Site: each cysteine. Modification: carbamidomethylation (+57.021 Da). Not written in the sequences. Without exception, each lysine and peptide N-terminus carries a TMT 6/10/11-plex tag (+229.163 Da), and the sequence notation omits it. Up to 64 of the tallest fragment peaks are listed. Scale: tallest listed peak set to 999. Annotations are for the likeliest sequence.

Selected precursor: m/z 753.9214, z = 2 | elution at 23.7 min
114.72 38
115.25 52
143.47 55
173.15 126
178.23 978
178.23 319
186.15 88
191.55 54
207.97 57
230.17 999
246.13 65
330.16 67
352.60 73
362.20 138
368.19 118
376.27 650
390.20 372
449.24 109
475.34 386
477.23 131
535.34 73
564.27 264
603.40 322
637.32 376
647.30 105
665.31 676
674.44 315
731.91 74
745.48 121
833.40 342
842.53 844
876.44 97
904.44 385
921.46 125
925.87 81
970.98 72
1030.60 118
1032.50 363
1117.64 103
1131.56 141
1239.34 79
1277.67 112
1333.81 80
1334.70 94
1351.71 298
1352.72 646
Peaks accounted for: cleaved tag at 230.17 | y6 at 842.53 | b4 at 665.31 | y1 at 376.27 | y2 at 475.34 | b7 at 904.44 | a4 at 637.32 | b1 at 390.20 | b8 at 1032.50 | b6 at 833.40 | y3 at 603.40 | y4 at 674.44 | b3 at 564.27 | b9 at 1131.56 | a1 at 362.20 | b2 at 477.23 | y5 at 745.48 | y8 at 1030.60 | PAAQ internal at 368.19 | a2 at 449.24 | b4-H2O at 647.30 | y9 at 1117.64 | a7 at 876.44
Hits: {"CSSTPAAQVK": 0.99}
PTMs: only the fixed ones
Calculated mass: 1505.8278 Da
Precursor mass error: +0.3 ppm
Bond coverage: 9 of 9
From protein: RNA-binding protein 33 (Rbm33, D3ZTA8)
Location: 775-784

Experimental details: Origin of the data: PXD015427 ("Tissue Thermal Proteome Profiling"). The material is from Rattus norvegicus. Proteins were digested with trypsin. Spectra were recorded on Q Exactive using HCD fragmentation.